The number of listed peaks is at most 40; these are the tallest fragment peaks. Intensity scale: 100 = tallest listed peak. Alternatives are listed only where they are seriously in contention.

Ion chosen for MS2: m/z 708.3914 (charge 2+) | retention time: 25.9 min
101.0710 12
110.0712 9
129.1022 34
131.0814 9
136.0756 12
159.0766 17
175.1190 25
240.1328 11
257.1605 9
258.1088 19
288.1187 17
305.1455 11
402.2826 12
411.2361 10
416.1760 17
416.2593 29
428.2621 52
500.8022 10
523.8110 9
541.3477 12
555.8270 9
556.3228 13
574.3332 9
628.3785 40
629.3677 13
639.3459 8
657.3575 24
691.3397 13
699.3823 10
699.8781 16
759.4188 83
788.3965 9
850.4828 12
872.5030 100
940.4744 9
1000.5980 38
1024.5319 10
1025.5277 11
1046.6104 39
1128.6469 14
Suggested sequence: SAEQKLMSIPGVR
P(correct): 99%
Modified residues: none | Elemental formula: C60H106N18O19S | Taxon: Akkermansia muciniphila
Peak assignments: 175.12 is y1, 428.26 is y4, 541.35 is y5, 628.38 is y6, 759.42 is y7, 872.50 is y8, 1000.60 is y9, 500.80 is y9(2+), 1128.65 is y10, 159.08 is b2, 288.12 is b3, 416.18 is b4, 657.36 is b6, 788.40 is b7, 257.16 is y2-NH3, 411.24 is y4-NH3, 555.83 is y10-H2O(2+), 556.32 is y10-NH3(2+), 639.35 is b6-H2O, 131.08 is a2, 699.38 is precursor-H2O(2+), 699.88 is precursor-NH3(2+), 258.11 is EQ internal, 101.07 is Q immonium

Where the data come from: Organism(s): Akkermansia muciniphila ATCC BAA-835. Sample details: strain: MucT (ATCC BAA-835); material: cells; medium: basal medium; treatment: vehicle control; time: 12 h. Proteolysis was carried out with trypsin. The fragmentation method was HCD, and the measurements were made on Orbitrap Exploris 480.